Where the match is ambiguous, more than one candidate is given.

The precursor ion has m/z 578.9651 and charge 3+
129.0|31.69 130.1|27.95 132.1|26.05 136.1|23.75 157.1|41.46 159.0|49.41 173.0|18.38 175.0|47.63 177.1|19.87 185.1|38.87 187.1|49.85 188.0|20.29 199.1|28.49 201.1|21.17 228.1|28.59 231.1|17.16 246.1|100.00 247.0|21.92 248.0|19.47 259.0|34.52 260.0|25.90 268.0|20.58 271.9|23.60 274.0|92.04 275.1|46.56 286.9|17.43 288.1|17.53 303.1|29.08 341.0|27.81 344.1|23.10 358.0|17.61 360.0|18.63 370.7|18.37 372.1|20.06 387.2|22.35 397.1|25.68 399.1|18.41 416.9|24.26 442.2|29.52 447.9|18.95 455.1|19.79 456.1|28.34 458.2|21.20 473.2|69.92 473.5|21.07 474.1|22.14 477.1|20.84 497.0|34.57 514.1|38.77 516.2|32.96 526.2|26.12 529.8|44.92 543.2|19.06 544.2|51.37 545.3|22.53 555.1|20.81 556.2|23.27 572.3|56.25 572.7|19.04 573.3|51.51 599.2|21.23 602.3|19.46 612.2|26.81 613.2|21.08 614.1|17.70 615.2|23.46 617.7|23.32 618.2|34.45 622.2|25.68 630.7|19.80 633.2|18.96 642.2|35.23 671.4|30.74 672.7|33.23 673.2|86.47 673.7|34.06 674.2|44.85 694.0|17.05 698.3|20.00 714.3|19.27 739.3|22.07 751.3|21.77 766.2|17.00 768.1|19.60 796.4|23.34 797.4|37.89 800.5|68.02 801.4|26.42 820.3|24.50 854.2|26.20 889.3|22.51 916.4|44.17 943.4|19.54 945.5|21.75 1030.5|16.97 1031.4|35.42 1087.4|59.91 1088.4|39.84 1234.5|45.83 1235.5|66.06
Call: SWVQFGDDEVVLGKR [almost certain]
Modifications: none
Molecular formula: C78H119N21O24
Intensity explained: 31%
Bonds covered: 12 of 14
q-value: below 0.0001
Measured neutral mass: 1733.873 Da
Order not fixed by the main ion series: S1-W2, V3-Q4
Fragment annotation: y(1) (175.0); y(2) (303.1); y(3) (360.0); y(4) (473.2); y(5) (572.3); y(6) (671.4); y(7) (800.5); y(8)^2 (458.2); y(9) (1030.5); y(9)^2 (516.2); y(10) (1087.4); y(10)^2 (544.2); y(11) (1234.5); y(11)^2 (618.2); b(2) (274.0); b(7) (820.3); y(1)-18 (157.1); a(2) (246.1); immonium W (159.0); y(7) iso1 (801.4); y(10) iso1 (1088.4)

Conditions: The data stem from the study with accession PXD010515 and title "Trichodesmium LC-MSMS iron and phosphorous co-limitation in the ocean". The sample analysed here came from Trichodesmium erythraeum IMS101. The protein sample was treated with trypsin for digestion. The data come from Orbitrap Fusion. Fragment tolerance: 0.5 m/z.